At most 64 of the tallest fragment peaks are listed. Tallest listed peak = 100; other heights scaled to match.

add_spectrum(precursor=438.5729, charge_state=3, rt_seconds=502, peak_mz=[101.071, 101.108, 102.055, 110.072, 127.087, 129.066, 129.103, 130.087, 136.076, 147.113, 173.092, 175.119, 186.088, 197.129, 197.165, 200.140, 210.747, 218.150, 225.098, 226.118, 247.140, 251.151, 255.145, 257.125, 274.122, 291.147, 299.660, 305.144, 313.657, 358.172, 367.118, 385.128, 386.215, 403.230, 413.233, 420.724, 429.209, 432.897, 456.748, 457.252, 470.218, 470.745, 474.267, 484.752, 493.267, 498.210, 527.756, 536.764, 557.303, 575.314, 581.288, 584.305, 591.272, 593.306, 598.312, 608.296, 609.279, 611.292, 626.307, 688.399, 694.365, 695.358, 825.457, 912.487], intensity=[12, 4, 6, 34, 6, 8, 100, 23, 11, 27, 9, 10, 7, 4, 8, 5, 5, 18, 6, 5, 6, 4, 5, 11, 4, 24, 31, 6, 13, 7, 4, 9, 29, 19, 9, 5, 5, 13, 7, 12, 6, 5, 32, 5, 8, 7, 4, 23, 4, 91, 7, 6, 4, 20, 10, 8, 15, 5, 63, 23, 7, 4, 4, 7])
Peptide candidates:
1. KLC[Propionamide]SHVTAGQAK	0.70
2. other	0.30
Precursor neutral mass: 1312.697 Da
What each peak is: imm Q at 101.071, a1+ at 101.108, imm H at 110.072, y1-H2O+ at 129.103, y1-NH3+ at 130.087, y1+ at 147.113, y2-H2O+ at 200.140, y2+ at 218.150, AGQ internal at 257.125, TAGQ internal at 358.172, y4+ at 403.230, b7++ at 420.724, precursor-NH3+++ at 432.897, y5+ at 474.267, b9++ at 484.752, C[Propionamide]SHV internal at 498.210, y10-H2O++ at 527.756, y10++ at 536.764, y6-H2O+ at 557.303, y6+ at 575.314, b11++ at 584.305, y11++ at 593.306

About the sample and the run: The analysed material came from Actinia fragacea. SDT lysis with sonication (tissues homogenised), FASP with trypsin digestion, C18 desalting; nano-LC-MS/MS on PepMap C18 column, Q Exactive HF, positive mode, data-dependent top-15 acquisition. Recorded for this sample: extract: SDT buffer protein extract, trypsin digest. Peptides were generated by digestion with trypsin. Precursors were fragmented using HCD; instrument: Q Exactive HF.